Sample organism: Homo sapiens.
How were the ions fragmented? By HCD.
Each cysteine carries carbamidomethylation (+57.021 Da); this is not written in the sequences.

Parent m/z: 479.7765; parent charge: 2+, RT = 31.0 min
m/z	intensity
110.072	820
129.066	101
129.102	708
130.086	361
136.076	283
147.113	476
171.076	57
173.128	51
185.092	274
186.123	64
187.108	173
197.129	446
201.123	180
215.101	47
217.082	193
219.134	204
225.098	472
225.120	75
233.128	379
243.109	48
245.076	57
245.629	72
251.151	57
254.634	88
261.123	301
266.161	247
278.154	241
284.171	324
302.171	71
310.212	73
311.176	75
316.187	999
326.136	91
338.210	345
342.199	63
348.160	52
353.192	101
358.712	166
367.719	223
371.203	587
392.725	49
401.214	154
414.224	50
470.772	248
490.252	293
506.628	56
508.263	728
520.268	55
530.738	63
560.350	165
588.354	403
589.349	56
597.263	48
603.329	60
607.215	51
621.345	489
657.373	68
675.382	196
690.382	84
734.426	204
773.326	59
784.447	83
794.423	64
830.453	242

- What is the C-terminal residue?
  Residue: lysine (K).

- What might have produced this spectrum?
  (-17.03)-QILLHSHK
ID confidence: 0.99
Other possibilities: nothing close

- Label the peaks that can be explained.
  147.113 = y1, 284.171 = y2, 371.203 = y3, 508.263 = y4, 254.634 = y4++, 621.345 = y5, 311.176 = y5++, 734.426 = y6, 367.719 = y6++, 225.120 = b2, 338.210 = b3, 588.354 = b5, 675.382 = b6, 129.102 = y1-H2O, 130.086 = y1-NH3, 266.161 = y2-H2O, 353.192 = y3-H2O, 490.252 = y4-H2O, 245.629 = y4-H2O++, 603.329 = y5-H2O, 302.171 = y5-H2O++, 358.712 = y6-H2O++, 657.373 = b6-H2O, 794.423 = b7-H2O, 197.129 = a2, 310.212 = a3, 470.772 = prec-H2O++, 225.098 = internal HS, 251.151 = internal LH, 110.072 = immonium H

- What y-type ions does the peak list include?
  y1, y2, y3, y4, y5 and y6.